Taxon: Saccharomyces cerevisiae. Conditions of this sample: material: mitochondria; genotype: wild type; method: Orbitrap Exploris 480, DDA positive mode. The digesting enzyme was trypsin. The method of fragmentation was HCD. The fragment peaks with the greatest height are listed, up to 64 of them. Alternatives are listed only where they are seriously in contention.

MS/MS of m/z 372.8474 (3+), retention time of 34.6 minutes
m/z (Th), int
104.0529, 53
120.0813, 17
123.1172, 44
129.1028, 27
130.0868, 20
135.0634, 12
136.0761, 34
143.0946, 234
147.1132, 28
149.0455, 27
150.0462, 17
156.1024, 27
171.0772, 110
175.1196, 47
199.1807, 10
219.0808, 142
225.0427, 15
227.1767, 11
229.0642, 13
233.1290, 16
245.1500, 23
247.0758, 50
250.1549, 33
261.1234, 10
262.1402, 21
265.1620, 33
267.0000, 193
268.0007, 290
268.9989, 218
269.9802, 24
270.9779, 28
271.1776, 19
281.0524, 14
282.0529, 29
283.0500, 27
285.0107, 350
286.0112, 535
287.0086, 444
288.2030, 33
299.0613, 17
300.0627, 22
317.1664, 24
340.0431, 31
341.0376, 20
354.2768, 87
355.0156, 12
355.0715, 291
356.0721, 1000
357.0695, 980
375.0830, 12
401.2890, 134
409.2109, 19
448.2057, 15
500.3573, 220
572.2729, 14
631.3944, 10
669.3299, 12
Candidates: {"KGMMPYFDK": "90%"}
Mods: none | Mass error: +5.4 ppm | Cleavages seen: 6 of 8 | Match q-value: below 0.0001 | Protein match: Large ribosomal subunit protein uL3m (MRPL9, P31334) | Stretches of unproven order: K1-M3
Interpreted peaks:
m/z 104.05: imm(M)
m/z 120.08: imm(F)
m/z 129.10: y1-18
m/z 130.09: y1-17
m/z 136.08: imm(Y)
m/z 147.11: y1
m/z 262.14: y2
m/z 317.17: b3
m/z 409.21: y3
m/z 448.21: b4
m/z 572.27: y4
m/z 669.33: y5